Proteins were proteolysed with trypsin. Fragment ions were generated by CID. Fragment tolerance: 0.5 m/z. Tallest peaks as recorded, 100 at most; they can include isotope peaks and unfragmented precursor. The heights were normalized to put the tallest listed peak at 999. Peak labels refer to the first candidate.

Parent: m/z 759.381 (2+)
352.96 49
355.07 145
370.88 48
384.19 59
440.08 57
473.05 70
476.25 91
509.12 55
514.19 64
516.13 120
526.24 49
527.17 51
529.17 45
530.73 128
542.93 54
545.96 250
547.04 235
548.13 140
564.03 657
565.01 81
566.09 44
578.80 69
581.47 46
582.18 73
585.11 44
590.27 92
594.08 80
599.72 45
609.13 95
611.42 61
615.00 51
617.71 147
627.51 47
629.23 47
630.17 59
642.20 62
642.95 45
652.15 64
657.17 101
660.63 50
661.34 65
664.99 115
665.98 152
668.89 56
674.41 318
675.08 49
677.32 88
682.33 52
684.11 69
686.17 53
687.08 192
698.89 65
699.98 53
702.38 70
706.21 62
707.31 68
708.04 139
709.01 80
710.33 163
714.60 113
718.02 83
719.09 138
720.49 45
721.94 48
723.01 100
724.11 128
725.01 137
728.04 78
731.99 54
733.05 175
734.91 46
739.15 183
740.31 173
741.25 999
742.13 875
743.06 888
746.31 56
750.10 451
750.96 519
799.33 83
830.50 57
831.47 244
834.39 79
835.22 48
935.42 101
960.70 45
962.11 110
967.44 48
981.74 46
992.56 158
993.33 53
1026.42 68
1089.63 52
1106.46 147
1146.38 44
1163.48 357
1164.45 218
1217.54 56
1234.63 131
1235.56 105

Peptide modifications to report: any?
No modifications to list.

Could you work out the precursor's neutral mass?
The expression (m/z − 1.00728) × 2 evaluates to 1516.747 Da.

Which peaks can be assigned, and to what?
y4 476.25, y5 590.27, y6 719.09, y7 834.39, y8 935.42, y9 992.56, y10 1106.46, y11 1163.48, y12 1234.63, y12 2+ 617.71, y13 2+ 674.41, b4 355.07, b6 526.24, b9 799.33, y6-NH3 702.38, y12-NH3 1217.54, b6-NH3 509.12, a5 384.19, precursor-H2O 2+ 750.10, y7 iso1 835.22, y11 iso1 1164.45, y12 iso1 1235.56

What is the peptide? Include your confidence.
{"VAIAGNGTDENSLTR": "almost certain"}